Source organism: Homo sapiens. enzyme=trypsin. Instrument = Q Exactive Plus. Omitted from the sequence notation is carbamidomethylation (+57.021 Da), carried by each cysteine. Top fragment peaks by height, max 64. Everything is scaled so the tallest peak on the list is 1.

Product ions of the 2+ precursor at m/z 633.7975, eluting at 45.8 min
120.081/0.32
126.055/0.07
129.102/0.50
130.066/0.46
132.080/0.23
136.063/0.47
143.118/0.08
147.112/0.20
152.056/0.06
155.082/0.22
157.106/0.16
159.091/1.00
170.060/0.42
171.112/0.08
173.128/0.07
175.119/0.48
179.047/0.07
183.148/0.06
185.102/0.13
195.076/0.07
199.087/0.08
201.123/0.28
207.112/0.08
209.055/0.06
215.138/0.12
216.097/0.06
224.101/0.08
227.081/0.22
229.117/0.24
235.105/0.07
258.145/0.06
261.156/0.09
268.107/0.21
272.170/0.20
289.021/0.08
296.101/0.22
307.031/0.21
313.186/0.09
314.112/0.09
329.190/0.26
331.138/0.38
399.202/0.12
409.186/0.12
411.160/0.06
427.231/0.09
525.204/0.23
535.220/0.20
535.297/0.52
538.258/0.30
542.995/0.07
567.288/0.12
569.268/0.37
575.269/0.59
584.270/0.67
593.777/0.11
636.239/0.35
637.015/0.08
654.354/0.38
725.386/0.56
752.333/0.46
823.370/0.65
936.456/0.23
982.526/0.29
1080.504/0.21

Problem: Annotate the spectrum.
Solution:
* 147.112 = y1 +K
* 411.160 = y3 +S[+79.9663]P
* 525.204 = y4 +N
* 752.333 = y6 +VQ
* 823.370 = y7 +A
* 936.456 = y8 +L
* 1080.504 = y10 +GS
* 331.138 = b3 +WGS
* 129.102 = y1-H2O
* 313.186 = y3-H3PO4
* 427.231 = y4-H3PO4
* 636.239 = y5-NH3
* 654.354 = y6-H3PO4
* 725.386 = y7-H3PO4
* 982.526 = y10-H3PO4
* 258.145 = internal-GSL
* 159.091 = Imm-W

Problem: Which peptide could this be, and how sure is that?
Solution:
  WGSLAVQNS[+79.9663]PK | firm, 99%

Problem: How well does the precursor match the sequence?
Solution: With a calculated m/z of 633.7976, the error comes to -0.1 ppm.

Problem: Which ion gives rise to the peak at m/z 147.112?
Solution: m/z 147.112 = y1; the last residue (K), charge 1+.

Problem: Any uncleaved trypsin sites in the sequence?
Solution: Missed cleavages: none.

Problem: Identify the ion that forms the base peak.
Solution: m/z 159.091 is due to Imm-W, that is, the immonium ion of tryptophan.